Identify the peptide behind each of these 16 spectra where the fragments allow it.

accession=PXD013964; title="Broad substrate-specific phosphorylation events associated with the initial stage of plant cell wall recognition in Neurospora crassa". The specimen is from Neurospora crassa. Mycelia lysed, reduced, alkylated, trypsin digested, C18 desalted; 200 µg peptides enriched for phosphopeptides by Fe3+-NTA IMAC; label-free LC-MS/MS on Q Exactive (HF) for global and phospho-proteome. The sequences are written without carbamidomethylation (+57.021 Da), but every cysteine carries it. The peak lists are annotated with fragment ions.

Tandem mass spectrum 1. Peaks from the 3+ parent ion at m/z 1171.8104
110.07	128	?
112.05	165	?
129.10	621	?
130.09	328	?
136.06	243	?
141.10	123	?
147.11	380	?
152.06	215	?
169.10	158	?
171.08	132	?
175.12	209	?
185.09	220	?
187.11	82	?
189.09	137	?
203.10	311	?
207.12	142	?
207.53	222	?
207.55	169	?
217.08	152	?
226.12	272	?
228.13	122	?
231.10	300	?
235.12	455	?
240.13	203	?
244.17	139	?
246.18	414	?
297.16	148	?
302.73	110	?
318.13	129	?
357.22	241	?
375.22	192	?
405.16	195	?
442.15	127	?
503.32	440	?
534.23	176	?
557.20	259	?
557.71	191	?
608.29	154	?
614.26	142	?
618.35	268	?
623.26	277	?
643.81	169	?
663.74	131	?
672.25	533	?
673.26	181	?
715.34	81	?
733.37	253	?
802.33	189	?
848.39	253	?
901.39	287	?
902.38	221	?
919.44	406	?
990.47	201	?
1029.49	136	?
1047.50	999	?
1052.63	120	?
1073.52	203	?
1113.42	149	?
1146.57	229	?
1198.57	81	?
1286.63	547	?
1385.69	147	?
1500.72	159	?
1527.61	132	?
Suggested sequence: not identified

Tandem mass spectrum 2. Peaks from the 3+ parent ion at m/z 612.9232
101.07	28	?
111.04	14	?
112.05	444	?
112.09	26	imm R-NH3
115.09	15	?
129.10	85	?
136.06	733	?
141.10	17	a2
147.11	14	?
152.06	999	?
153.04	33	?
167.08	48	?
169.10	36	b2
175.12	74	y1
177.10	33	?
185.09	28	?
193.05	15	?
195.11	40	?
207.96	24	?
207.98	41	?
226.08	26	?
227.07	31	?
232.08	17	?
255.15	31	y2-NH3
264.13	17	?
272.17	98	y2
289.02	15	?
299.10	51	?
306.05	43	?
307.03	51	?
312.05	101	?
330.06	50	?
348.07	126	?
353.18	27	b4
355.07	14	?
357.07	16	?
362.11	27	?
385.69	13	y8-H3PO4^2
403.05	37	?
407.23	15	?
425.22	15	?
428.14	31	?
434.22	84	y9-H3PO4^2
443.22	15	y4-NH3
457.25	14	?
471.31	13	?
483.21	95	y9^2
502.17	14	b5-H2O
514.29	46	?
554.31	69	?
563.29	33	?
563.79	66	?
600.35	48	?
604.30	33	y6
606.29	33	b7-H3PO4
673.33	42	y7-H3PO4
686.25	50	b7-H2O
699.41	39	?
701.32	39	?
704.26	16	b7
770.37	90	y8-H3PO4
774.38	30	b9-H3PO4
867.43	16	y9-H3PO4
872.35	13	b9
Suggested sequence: APSPS[+79.9663]PSPAPPS[+79.9663]GSSTPR, 45%; else APS[+79.9663]PSPSPAPPS[+79.9663]GSSTPR, 20%; else APSPSPS[+79.9663]PAPPS[+79.9663]GSSTPR, 5%; else APSPS[+79.9663]PSPAPPSGSST[+79.9663]PR, 5%

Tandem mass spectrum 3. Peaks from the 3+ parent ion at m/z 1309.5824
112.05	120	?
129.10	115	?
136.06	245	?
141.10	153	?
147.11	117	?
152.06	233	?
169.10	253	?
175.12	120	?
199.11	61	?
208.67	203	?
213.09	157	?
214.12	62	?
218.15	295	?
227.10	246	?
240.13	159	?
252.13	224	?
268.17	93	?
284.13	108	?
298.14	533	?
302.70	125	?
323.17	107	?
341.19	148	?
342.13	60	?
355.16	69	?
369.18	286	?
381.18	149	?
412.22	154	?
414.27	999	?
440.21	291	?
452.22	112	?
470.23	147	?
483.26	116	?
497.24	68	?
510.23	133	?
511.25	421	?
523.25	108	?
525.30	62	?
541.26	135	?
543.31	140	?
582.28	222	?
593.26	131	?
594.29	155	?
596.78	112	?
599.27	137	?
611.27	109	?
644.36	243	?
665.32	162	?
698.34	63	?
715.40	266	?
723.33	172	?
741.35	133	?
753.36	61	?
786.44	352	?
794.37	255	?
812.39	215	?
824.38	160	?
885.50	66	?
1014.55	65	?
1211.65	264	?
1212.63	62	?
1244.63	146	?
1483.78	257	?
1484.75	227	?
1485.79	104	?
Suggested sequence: unknown

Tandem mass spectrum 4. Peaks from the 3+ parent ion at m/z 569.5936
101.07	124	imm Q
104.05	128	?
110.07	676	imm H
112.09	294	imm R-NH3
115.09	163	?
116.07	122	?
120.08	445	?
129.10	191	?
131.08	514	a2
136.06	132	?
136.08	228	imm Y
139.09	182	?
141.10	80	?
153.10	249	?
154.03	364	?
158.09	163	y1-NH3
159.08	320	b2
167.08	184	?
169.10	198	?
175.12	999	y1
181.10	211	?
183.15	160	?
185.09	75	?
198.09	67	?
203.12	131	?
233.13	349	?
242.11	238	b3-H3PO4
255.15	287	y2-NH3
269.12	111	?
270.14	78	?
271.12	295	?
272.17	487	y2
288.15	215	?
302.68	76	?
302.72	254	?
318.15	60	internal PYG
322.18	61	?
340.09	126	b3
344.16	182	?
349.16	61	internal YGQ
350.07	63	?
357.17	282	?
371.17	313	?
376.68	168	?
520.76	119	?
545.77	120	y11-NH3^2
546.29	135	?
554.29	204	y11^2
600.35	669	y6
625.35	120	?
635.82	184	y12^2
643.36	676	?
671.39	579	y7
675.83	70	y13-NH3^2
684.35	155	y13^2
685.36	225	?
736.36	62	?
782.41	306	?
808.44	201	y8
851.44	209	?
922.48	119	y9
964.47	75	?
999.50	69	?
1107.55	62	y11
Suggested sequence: SAT[+79.9663]PYGQNHAGSAIPR, 85%; else S[+79.9663]ATPYGQNHAGSAIPR, 15%
Calculated mass: 1705.7573 Da; Explained intensity: 48%

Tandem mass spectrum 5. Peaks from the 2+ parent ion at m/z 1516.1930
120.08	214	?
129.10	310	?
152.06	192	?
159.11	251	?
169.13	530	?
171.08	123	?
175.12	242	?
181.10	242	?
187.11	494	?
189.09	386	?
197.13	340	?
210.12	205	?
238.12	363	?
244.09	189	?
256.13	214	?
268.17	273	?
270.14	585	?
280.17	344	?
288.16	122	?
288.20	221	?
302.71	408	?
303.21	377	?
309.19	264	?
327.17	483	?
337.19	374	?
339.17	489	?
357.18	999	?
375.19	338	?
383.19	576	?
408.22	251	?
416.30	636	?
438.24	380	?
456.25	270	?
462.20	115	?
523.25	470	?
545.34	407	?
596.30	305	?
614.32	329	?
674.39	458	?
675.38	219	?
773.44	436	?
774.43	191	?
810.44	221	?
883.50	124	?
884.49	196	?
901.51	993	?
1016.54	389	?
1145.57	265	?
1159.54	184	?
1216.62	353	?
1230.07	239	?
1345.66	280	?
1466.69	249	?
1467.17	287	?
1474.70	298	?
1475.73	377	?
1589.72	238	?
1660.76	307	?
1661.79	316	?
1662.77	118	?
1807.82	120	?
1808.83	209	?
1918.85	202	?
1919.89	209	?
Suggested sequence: no reliable match

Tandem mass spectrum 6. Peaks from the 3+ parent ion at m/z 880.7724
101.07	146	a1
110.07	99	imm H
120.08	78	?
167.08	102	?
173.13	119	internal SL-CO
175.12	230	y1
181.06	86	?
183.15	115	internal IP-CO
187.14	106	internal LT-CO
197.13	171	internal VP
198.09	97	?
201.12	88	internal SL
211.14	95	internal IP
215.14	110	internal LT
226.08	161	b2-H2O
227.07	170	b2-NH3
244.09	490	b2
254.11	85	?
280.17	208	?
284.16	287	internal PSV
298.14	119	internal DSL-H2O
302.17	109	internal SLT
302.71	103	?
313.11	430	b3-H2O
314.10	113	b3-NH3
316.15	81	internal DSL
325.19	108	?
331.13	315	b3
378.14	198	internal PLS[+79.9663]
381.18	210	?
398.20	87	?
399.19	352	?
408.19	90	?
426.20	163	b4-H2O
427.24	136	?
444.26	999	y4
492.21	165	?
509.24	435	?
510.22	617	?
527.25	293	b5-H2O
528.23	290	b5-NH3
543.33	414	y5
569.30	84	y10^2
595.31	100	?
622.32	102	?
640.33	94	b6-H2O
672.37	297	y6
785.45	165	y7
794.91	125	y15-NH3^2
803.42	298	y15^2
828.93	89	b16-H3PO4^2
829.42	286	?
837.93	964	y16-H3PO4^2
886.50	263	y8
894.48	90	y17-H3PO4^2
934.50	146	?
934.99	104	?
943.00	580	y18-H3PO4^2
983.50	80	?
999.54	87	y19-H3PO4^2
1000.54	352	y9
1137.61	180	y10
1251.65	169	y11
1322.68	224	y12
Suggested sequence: QDSLTIPLS[+79.9663]PSVANHNTIEVPATR, 98%
Calculated mass: 2639.2956 Da; Explained intensity: 73%

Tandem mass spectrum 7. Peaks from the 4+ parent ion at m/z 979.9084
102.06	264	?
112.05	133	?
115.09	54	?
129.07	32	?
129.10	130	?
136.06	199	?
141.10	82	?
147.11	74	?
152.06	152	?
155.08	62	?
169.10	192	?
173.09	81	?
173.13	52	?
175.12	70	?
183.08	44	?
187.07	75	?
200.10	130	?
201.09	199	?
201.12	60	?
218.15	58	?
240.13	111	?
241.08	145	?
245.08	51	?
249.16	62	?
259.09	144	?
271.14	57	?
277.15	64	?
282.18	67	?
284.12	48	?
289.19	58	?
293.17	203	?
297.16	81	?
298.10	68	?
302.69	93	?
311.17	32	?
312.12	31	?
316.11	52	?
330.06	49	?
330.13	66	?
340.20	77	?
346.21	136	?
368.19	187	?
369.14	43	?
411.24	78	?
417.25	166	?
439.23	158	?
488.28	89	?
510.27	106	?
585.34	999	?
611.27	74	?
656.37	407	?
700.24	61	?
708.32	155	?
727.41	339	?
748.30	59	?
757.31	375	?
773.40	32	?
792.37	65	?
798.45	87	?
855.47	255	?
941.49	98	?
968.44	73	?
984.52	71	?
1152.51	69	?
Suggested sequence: no peptide assigned

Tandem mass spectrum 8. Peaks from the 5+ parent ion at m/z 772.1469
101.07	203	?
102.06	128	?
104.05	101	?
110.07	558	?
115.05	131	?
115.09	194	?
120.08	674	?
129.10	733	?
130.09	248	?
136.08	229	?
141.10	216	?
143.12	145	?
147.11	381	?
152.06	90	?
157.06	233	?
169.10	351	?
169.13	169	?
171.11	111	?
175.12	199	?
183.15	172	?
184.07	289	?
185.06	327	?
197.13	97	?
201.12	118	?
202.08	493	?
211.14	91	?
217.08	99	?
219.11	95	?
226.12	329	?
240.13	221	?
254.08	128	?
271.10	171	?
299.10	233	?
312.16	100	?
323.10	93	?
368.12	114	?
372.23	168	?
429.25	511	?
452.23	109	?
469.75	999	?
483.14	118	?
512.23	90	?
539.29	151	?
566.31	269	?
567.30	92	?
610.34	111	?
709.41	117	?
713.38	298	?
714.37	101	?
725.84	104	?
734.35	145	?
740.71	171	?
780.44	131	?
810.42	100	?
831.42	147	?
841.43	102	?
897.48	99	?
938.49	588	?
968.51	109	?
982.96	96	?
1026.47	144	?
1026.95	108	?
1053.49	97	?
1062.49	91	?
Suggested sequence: not identified

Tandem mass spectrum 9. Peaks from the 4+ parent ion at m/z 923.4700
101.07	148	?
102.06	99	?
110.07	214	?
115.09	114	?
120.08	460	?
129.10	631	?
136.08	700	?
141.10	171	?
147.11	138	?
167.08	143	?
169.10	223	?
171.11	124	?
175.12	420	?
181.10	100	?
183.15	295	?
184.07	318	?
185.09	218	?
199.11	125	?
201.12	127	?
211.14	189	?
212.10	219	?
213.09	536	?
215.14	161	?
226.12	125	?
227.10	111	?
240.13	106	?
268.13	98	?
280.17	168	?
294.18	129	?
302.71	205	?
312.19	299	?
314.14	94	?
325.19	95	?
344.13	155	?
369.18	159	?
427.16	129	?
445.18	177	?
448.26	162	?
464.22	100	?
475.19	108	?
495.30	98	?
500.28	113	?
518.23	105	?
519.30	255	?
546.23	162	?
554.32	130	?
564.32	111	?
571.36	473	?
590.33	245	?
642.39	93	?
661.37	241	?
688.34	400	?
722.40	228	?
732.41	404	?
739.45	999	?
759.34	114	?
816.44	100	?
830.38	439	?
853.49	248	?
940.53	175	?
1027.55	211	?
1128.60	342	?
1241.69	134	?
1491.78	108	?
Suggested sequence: no reliable match

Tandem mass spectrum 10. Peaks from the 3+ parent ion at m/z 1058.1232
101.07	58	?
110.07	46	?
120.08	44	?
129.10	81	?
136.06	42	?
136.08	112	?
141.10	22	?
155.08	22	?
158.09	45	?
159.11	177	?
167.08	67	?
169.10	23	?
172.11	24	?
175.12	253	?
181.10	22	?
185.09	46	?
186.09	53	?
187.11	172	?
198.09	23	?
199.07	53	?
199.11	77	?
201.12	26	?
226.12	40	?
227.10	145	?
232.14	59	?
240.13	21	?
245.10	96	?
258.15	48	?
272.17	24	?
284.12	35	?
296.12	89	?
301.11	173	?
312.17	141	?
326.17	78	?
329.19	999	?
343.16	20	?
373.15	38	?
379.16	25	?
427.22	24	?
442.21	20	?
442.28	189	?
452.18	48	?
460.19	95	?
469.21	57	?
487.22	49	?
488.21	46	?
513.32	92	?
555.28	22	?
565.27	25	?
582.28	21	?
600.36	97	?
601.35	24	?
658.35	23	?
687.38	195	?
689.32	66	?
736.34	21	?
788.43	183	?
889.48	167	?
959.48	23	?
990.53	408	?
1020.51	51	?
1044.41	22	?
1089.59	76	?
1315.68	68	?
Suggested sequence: unassigned

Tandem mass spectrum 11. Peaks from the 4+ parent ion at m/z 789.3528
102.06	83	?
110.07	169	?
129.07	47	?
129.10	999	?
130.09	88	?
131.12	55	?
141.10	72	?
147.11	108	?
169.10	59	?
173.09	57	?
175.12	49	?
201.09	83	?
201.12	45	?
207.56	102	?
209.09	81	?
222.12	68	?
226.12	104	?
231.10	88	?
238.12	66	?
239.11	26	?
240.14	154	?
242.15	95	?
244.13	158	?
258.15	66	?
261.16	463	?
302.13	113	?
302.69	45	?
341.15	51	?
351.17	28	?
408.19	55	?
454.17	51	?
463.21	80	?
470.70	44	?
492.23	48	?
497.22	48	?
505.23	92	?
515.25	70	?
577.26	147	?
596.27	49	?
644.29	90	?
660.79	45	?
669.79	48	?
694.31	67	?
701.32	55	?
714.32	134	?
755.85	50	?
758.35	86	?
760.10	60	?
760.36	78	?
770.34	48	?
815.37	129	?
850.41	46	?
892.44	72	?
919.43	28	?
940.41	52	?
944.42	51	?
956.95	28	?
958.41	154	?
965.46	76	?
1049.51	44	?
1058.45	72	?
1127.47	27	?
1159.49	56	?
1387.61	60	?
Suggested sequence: none found

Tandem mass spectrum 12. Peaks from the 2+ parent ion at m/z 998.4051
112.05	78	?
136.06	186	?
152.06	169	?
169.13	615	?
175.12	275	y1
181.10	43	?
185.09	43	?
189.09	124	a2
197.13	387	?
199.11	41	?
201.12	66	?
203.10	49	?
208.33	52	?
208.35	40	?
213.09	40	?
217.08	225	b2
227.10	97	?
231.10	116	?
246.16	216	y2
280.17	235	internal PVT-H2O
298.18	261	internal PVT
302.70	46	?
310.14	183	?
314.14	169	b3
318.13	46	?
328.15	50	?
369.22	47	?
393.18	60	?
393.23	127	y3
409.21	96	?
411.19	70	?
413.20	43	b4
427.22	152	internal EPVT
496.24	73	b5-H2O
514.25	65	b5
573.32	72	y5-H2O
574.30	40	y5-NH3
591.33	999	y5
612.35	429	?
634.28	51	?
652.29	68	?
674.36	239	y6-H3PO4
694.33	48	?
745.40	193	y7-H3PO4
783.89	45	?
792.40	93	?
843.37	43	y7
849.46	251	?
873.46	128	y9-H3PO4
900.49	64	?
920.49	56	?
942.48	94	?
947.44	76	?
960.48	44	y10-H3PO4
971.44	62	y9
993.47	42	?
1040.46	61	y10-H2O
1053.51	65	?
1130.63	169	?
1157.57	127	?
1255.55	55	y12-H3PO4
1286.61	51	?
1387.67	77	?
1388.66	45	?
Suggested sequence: SEPVTES[+79.9663]QSGAAT[+79.9663]PTFAR, 80%; else SEPVTESQS[+79.9663]GAAT[+79.9663]PTFAR, 15%

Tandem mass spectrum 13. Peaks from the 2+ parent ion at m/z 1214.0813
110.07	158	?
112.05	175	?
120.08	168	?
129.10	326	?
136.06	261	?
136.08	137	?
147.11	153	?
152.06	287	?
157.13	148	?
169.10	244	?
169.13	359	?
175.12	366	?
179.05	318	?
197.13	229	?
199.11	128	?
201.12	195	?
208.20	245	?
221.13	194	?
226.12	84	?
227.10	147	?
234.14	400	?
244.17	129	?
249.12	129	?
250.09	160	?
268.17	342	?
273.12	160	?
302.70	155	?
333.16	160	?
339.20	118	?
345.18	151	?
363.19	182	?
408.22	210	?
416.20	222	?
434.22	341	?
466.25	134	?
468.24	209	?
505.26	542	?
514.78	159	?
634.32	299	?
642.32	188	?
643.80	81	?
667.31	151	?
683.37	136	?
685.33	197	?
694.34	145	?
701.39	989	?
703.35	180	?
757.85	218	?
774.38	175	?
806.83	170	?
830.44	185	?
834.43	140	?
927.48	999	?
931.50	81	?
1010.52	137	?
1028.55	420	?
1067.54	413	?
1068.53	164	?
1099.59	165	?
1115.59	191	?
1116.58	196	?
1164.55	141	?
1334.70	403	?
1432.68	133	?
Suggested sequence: not identified

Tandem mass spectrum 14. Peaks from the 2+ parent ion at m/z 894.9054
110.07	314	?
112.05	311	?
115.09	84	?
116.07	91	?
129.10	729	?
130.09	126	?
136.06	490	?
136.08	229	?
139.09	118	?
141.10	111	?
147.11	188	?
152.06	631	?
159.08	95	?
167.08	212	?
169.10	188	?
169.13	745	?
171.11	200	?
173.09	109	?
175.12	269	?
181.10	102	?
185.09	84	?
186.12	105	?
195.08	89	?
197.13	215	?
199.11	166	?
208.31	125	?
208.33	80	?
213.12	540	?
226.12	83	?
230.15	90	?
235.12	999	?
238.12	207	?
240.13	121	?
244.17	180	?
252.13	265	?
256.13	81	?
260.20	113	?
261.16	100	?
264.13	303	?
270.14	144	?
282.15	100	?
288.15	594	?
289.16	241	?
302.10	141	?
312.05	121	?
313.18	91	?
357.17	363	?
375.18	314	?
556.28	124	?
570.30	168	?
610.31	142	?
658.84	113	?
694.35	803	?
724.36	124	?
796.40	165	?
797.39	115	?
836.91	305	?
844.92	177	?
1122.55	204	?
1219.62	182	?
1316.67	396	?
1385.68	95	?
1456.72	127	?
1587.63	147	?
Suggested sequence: none found

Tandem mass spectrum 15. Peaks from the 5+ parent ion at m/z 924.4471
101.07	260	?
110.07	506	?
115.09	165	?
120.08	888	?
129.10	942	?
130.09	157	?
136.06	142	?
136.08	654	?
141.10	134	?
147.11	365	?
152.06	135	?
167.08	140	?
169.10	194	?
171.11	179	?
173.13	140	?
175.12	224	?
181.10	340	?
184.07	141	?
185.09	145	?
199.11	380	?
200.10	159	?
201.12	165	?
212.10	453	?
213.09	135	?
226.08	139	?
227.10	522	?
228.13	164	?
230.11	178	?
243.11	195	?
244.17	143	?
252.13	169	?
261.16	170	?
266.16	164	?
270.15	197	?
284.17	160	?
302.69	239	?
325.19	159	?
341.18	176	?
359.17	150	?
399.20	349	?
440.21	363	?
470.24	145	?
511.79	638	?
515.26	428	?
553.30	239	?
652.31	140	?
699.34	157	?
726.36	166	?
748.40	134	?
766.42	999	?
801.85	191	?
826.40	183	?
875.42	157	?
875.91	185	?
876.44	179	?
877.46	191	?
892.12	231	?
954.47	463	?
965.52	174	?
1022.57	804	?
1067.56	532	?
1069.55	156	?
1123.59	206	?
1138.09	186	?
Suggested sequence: unassigned

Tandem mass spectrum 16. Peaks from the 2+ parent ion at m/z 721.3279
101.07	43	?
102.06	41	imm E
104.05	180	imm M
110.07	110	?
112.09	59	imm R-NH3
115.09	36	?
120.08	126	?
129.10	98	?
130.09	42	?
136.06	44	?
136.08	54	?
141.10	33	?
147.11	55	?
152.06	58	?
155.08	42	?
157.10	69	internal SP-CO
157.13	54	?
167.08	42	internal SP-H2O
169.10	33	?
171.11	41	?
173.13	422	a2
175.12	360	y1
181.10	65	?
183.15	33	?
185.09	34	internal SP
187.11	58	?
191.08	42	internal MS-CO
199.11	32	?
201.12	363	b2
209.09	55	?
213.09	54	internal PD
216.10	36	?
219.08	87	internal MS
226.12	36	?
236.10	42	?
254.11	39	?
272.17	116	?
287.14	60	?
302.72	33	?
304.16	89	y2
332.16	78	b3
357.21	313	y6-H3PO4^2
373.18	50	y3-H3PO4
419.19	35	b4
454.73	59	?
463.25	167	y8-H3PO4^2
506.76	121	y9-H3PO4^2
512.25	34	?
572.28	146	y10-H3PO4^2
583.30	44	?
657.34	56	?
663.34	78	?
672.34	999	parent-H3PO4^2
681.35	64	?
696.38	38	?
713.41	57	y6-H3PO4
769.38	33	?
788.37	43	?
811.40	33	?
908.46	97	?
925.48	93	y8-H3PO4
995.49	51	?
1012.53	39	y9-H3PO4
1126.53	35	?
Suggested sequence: SLMSPDIARS[+79.9663]ER, 99%
Calculated mass: 1440.6432 Da; Explained intensity: 65%